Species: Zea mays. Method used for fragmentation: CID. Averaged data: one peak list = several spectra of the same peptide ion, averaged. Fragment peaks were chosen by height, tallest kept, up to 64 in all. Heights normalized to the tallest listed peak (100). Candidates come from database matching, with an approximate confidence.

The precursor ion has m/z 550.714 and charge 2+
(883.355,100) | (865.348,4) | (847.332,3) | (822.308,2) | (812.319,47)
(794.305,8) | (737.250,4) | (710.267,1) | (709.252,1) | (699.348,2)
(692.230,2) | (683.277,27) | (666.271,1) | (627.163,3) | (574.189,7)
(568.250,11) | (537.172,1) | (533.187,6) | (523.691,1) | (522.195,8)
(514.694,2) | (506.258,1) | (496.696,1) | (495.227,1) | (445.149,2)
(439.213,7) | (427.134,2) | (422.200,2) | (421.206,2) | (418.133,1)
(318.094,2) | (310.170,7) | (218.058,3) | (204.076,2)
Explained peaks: y2 (310.170), y3 (439.213), y4 (568.250), y5 (683.277), y6 (812.319), y7 (883.355), y8^2 (522.195), b2 (218.058), b4 (418.133), y3-H2O (421.206), y6-H2O (794.305), y7-H2O (865.348), internal AEDE (445.149), internal DEEY (537.172)
Match: GC[+57.0215]AEDEEYK
Conf.: confident, 99%
Modifications: carbamidomethylation on C2; Explained intensity: 83%; Residues whose order the peaks leave open: Y8-K9